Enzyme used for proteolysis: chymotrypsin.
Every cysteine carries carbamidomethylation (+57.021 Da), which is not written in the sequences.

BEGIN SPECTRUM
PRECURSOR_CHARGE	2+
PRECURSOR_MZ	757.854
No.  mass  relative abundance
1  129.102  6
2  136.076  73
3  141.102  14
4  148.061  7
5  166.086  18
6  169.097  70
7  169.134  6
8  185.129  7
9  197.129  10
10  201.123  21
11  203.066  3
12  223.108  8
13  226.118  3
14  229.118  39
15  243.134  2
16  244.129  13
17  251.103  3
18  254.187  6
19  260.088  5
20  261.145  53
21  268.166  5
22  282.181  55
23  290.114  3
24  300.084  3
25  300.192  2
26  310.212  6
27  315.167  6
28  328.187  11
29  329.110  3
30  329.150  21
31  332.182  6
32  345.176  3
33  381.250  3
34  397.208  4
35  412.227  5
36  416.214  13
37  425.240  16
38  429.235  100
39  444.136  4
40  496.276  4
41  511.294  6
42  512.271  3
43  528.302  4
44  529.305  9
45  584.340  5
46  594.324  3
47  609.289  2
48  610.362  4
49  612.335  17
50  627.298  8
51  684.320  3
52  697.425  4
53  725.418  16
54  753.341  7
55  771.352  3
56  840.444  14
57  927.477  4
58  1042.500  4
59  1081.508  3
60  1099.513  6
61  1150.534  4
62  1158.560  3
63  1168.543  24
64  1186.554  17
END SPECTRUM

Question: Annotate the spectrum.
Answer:
136.076 imm Y
1168.543 b12-H2O
329.150 y2
166.086 y1
612.335 b6
1186.554 b12
425.240 int(PVLD)
725.418 b7
840.444 b8
244.129 b2
416.214 b4
328.187 int(VLD)
627.298 int(PVLDSD)
310.212 int(PVL)
1099.513 b11
268.166 int(APV)
260.088 int(SDG)
584.340 a6
927.477 b9
1042.500 b10
697.425 a7
1158.560 a12
594.324 b6-H2O
1081.508 b11-H2O
381.250 int(APVL)
226.118 b2-H2O
345.176 b3
512.271 int(PVLDS)

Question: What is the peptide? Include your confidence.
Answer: KDTAPVLDSDGSYF, probability 99%

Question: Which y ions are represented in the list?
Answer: y1 and y2.

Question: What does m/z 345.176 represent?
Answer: Peak at m/z 345.176, assigned b3: the first 3 residues (KDT), charge 1+.

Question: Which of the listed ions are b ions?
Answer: b2, b3, b4, b6, b7, b8, b9, b10, b11 and b12.

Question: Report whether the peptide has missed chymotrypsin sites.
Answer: 2 altogether: after L7 and Y13.